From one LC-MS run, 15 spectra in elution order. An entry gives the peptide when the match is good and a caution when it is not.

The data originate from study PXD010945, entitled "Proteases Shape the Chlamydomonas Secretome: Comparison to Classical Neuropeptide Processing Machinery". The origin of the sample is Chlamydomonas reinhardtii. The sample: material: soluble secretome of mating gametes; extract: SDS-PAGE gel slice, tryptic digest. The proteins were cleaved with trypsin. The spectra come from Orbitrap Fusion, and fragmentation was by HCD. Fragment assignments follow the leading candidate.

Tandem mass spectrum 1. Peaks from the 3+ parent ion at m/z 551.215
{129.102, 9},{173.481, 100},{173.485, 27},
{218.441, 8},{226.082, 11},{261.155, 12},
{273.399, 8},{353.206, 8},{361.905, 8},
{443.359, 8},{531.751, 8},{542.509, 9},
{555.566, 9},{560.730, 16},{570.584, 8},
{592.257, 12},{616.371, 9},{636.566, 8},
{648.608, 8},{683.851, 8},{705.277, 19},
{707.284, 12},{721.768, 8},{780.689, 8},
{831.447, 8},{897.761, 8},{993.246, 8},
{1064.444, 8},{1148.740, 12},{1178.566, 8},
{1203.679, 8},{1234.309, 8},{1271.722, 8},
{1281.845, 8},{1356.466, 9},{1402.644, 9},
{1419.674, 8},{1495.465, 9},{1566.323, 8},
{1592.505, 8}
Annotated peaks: 261.16: y2; 592.26: y5; 707.28: y6; 560.73: y9^2; 129.10: y1-H2O; 226.08: b2-H2O
Best hit: ENC[Carbamidomethyl]QHFEDSDENK (0.90)
Explained intensity: 15%
Protein: ADP-ribosylation factor-like protein 2-binding protein (CHLRE_19g751247v5, A0A2K3CNH1)
Residues: 64-76
Organism: Chlamydomonas reinhardtii

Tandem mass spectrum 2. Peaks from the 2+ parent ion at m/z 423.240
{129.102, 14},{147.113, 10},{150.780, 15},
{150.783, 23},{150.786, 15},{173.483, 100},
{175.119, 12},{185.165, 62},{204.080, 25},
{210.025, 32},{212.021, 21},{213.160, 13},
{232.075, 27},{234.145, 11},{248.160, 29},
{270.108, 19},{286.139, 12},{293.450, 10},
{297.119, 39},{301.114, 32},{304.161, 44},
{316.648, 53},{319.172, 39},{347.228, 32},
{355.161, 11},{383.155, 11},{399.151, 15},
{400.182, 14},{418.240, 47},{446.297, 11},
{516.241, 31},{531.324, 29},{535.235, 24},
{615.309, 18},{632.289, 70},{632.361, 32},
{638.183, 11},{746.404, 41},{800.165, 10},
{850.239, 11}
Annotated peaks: 147.11: y1; 248.16: y2; 347.23: y3; 446.30: y4; 632.36: y6; 746.40: y7; 400.18: b4; 129.10: y1-H2O; 383.16: b4-NH3
Best hit: VNDAVVTK (0.99)
Explained intensity: 18%
Protein: Aminomethyltransferase (CHLRE_03g193750v5, A0A2K3DYI9)
Residues: 395-402
Organism: Chlamydomonas reinhardtii

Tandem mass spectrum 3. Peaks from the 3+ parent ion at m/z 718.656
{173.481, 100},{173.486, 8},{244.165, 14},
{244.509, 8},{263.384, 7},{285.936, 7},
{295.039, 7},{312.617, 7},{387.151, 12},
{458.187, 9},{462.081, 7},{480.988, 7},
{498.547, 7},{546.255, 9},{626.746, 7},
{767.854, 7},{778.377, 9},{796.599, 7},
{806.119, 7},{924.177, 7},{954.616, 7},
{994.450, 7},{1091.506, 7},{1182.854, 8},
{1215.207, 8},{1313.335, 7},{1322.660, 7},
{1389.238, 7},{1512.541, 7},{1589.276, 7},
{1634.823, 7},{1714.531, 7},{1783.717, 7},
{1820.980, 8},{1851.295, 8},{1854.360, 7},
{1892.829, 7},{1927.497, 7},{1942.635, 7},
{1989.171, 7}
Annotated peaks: 244.17: y2; 778.38: y8; 994.45: y10; 1091.51: y11; 546.26: y11^2; 387.15: b4; 458.19: b5
Best hit: [Acetyl]-ASEGASSSSVASPSESGGM[Oxidation]SVPK (0.90)
Explained intensity: 17%
Protein: Prefoldin subunit 3 (CHLRE_06g261650v5, A8HXD3)
Residues: 2-24
Organism: Chlamydomonas reinhardtii

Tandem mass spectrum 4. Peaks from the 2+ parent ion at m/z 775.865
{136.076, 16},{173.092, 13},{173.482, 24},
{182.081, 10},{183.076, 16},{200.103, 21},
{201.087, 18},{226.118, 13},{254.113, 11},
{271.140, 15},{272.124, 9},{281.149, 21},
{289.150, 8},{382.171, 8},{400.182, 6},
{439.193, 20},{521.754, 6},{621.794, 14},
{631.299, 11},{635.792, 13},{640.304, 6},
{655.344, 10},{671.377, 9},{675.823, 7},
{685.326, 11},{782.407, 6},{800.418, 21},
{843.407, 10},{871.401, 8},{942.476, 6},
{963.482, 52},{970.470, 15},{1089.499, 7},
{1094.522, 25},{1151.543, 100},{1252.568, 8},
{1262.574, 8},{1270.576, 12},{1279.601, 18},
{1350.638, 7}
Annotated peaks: 1279.60: y10; 640.30: y10^2; 1350.64: y11; 675.82: y11^2; 201.09: b2; 272.12: b3; 685.33: b6; 631.30: y5-NH3; 1262.57: y10-NH3; 183.08: b2-H2O; 254.11: b3-H2O; 173.09: a2
Best hit: EAAERQM[Oxidation]AGMRER (0.85)
Explained intensity: 22%
Protein: Uncharacterized protein (CHLRE_02g145850v5, A8J0X0)
Residues: 407-419
Organism: Chlamydomonas reinhardtii

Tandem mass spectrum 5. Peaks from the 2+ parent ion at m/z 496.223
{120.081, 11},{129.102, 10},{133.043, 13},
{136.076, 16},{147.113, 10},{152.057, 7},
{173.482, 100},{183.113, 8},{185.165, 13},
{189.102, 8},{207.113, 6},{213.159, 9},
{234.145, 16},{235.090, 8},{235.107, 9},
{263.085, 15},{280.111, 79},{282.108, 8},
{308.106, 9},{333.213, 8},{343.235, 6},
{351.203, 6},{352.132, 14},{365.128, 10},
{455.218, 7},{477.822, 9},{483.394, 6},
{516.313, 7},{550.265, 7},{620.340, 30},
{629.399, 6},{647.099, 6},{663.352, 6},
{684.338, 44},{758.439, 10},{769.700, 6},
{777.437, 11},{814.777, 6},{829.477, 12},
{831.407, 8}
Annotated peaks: 147.11: y1; 234.15: y2; 333.21: y3; 684.34: y6; 831.41: y7; 308.11: b2; 365.13: b3; 129.10: y1-H2O; 620.34: y6-CH4SO; 133.04: a1; 280.11: a2; 352.13: int GFM[Oxidation]; 120.08: Imm-F
Best hit: C[Carbamidomethyl]FGFM[Oxidation]VSK (0.99)
Explained intensity: 45%
Protein: UDP-arabinopyranose mutase (EZY11, A2PZC2)
Residues: 82-89
Organism: Chlamydomonas reinhardtii
Likely interfering peptide: YAEIVEIR (2+, m/z 496.77): 235.11: b2; 516.31: y4; 629.40: y5; 758.44: y6; 829.48: y7

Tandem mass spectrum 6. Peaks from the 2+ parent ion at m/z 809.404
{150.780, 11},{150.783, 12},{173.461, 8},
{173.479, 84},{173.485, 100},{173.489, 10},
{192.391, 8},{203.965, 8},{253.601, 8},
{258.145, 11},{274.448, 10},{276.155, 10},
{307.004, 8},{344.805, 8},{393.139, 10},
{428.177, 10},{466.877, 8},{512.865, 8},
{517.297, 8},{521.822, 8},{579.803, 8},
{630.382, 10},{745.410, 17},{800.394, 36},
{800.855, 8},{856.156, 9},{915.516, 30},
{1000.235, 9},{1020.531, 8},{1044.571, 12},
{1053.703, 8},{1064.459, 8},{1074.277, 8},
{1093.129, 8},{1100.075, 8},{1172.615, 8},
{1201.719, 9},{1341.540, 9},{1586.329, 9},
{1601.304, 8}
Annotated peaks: 276.16: y2; 517.30: y5; 630.38: y6; 745.41: y7; 915.52: y9; 1172.62: y11; 258.15: y2-H2O; 428.18: b4-H2O; 800.39: p-H2O^2
Best hit: QSTEEQGLDLAAVEK (0.90)
Explained intensity: 24%
Protein: Hyaluronan/mRNA-binding protein domain-containing protein (CHLRE_09g393358v5, A8J087)
Residues: 237-251
Organism: Chlamydomonas reinhardtii

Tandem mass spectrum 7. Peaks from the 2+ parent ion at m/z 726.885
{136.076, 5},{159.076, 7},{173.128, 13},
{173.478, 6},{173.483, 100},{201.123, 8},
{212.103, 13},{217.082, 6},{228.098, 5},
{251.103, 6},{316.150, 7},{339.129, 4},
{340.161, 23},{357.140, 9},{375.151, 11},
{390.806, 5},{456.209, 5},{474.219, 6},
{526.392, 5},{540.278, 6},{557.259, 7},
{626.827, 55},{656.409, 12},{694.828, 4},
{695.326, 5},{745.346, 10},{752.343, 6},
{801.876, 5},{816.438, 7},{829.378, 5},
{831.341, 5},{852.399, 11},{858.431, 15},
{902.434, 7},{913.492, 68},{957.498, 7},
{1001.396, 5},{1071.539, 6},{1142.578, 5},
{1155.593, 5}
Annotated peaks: 656.41: y6; 816.44: y7; 913.49: y8; 1155.59: y10; 626.83: y11^2; 201.12: b2; 540.28: b5; 173.13: a2; 340.16: int PNQ
Best hit: LSPNQPC[Carbamidomethyl]PLSALR (0.90)
Explained intensity: 40%
Protein: Acireductone dioxygenase (CHLRE_12g542850v5, A8IY04)
Residues: 42-54
Organism: Chlamydomonas reinhardtii
Likely interfering peptide: TGSEVTVDMDANVLTDHSTGK (3+, m/z 726.34): 159.08: b2; 375.15: b4; 474.22: b5; 745.35: y7; 858.43: y8; 957.50: y9; 1071.54: y10; 1142.58: y11

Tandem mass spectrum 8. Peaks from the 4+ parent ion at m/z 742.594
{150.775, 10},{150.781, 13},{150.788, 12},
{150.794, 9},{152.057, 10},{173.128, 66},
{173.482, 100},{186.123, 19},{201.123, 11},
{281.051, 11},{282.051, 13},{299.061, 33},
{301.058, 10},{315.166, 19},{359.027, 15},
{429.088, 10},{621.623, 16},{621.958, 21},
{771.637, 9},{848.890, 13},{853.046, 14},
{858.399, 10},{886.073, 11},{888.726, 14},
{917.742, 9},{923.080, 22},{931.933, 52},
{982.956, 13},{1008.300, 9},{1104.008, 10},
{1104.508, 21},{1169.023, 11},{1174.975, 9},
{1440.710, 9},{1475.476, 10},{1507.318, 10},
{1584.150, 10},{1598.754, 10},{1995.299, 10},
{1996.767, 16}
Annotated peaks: 931.93: y16^2; 621.62: y16^3; 1104.01: y19^2; 923.08: y24^3; 201.12: b2; 315.17: b3; 173.13: a2; 621.96: y16^3+i; 1104.51: y19^2+i
Best hit: SINVM[Oxidation]AEGWTPAEKEHC[Carbamidomethyl]LAETESSFK (0.60)

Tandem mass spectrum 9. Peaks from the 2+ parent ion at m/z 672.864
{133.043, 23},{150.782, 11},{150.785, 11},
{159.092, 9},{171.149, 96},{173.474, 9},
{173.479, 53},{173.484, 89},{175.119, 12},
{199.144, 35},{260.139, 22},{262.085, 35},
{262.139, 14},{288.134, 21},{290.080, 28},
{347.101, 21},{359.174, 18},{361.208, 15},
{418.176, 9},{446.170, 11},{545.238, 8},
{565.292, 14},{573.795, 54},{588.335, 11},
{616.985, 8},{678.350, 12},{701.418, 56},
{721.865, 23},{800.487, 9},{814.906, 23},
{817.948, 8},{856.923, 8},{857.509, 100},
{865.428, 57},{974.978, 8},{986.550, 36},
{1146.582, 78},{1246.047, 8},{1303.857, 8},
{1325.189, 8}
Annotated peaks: 262.14: y2; 361.21: y3; 588.34: y5; 701.42: y6; 800.49: y7; 857.51: y8; 986.55: y9; 1146.58: y10; 573.80: y10^2; 199.14: b2; 359.17: b3; 545.24: b5; 171.15: a2; 262.09: int C[Carbamidomethyl]E-CO; 290.08: int C[Carbamidomethyl]E; 347.10: int C[Carbamidomethyl]EG; 446.17: int VC[Carbamidomethyl]EG; 133.04: Imm-C(cam)
Best hit: VVC[Carbamidomethyl]EGVLNLVDK (0.99)
Explained intensity: 60%
Protein: ENTH domain-containing protein (CHLRE_09g393136v5, A0A2K3DEC1)
Residues: 239-250
Organism: Chlamydomonas reinhardtii

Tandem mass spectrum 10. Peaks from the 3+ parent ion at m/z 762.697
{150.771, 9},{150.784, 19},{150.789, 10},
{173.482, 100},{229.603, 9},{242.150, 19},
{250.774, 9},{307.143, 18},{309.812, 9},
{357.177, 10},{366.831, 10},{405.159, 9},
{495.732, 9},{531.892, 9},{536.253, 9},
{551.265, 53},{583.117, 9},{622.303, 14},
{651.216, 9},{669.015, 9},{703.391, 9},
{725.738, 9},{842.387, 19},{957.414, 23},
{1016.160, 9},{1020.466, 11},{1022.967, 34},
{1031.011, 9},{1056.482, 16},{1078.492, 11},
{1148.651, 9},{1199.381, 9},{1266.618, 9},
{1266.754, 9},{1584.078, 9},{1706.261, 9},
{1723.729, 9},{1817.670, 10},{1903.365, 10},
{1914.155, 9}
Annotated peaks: 307.14: y2; 551.27: y4; 622.30: y5; 842.39: y7; 957.41: y8; 1056.48: y9; 1266.62: y11; 1022.97: y18^2; 242.15: b2; 357.18: b3; 1020.47: b9; 1078.49: y19-NH3^2; 405.16: int PFC[Carbamidomethyl]
Best hit: IQDEFDKGSPLVDGYAPFC[Carbamidomethyl]K (0.90)
Explained intensity: 42%
Protein: Uncharacterized protein (CHLRE_04g218100v5, A8ISN1)
Residues: 42-61
Organism: Chlamydomonas reinhardtii

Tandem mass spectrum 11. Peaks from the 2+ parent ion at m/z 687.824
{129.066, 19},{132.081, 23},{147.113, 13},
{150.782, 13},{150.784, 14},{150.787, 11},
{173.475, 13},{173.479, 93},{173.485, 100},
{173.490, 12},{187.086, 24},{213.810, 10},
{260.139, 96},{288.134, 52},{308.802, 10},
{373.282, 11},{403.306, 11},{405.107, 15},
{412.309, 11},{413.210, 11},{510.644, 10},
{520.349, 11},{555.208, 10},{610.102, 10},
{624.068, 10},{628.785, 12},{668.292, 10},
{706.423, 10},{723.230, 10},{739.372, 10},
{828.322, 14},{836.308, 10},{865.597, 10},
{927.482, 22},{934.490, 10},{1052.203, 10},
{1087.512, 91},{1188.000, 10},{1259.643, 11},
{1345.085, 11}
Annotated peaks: 147.11: y1; 373.28: y3; 520.35: y4; 927.48: y7; 1087.51: y8; 288.13: b2; 628.79: y9-NH3^2; 260.14: a2; 405.11: int C[Carbamidomethyl]DE; 555.21: int DEYF
Best hit: TWC[Carbamidomethyl]DEYFLIK (0.99)
Explained intensity: 39%

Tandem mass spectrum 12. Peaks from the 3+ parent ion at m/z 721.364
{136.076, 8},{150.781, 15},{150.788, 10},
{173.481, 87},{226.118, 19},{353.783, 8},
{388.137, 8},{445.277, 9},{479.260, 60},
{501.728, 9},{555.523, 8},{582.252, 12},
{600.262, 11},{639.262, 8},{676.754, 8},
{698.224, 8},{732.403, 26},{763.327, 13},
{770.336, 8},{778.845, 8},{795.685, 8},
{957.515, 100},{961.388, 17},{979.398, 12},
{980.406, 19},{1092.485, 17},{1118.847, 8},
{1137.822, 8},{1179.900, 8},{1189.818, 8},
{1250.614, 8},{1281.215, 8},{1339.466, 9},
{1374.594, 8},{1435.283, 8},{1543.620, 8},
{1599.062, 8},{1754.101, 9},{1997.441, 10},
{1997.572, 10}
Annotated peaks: 445.28: y5; 732.40: y7; 957.52: y9; 479.26: y9^2; 600.26: b6; 763.33: b7; 979.40: b9; 1092.49: b10; 582.25: b6-H2O; 961.39: b9-H2O; 226.12: int PQ; 136.08: Imm-Y
Best hit: NPESTAYSELLPQWTAAGVK (0.90)
Explained intensity: 48%
Protein: FAD-binding FR-type domain-containing protein (CHLRE_01g000350v5, A0A2K3E4N1)
Residues: 335-354
Organism: Chlamydomonas reinhardtii

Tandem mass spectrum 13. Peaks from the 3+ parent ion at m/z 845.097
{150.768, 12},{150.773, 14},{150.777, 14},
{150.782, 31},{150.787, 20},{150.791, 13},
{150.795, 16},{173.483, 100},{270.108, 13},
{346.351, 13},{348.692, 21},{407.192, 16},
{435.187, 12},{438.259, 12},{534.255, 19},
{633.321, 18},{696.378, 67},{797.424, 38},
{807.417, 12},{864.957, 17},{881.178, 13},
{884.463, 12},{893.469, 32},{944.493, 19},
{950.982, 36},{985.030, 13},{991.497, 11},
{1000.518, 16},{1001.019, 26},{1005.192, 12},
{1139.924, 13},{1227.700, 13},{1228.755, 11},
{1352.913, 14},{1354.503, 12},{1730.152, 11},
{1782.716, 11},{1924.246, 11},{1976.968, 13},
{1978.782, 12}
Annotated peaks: 696.38: y8; 348.69: y8^2; 797.42: y9; 944.49: y10; 864.96: y17^2; 893.47: y18^2; 950.98: y19^2; 1000.52: y20^2; 435.19: b4; 534.26: b5; 633.32: b6; 884.46: y18-H2O^2; 270.11: b3-H2O; 407.19: a4; 1001.02: y20^2+i
Best hit: ATDFVVDGPGKLEM[Oxidation]IFTPAAGGAPR (0.90)
Explained intensity: 46%
Protein: Isocitrate dehydrogenase [NADP] (CHLRE_04g214500v5, A0A2K3DTT8)
Residues: 172-196
Organism: Chlamydomonas reinhardtii

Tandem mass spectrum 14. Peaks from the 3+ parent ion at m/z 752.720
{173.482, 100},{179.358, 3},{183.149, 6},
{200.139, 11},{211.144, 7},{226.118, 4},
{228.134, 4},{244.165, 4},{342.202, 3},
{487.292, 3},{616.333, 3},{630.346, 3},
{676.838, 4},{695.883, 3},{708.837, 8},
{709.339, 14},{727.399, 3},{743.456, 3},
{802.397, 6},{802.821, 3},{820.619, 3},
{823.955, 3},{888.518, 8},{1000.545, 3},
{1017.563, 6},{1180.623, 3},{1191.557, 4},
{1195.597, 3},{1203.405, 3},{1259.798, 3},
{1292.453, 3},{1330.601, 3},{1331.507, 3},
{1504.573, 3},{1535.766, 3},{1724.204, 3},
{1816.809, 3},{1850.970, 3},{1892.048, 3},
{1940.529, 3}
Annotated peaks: 244.17: y2; 630.35: y6; 802.40: y8; 1191.56: y11; 708.84: y13^2; 228.13: b2; 727.40: b7; 676.84: y13-CH4SO^2; 200.14: a2
Best hit: NIASLDLLPQLM[Oxidation]EGDASVEPK (0.90)
Explained intensity: 18%
Protein: MI domain-containing protein (CHLRE_12g529950v5, A0A2K3D4R1)
Residues: 561-581
Organism: Chlamydomonas reinhardtii

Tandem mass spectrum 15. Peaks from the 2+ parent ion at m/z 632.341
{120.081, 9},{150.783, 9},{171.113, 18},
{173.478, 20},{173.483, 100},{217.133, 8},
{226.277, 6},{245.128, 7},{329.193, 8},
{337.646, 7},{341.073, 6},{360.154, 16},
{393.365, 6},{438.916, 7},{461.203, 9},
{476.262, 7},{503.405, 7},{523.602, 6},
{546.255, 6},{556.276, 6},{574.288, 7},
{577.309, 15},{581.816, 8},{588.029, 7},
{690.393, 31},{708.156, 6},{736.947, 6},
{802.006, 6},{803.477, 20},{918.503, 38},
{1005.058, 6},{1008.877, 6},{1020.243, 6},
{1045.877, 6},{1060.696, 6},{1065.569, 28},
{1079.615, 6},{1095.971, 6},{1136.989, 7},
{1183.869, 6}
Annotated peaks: 329.19: y3; 476.26: y4; 577.31: y5; 690.39: y6; 803.48: y7; 918.50: y8; 1065.57: y9; 581.82: y10^2; 461.20: b4; 574.29: b5; 556.28: b5-H2O; 171.11: a2; 217.13: int PF-CO; 245.13: int PF; 360.15: int PFD; 120.08: Imm-F
Best hit: TPFDILTFGPR (0.99)
Explained intensity: 48%
Protein: Uncharacterized protein (CHLRE_03g145507v5, A8J311)
Residues: 44-54
Organism: Chlamydomonas reinhardtii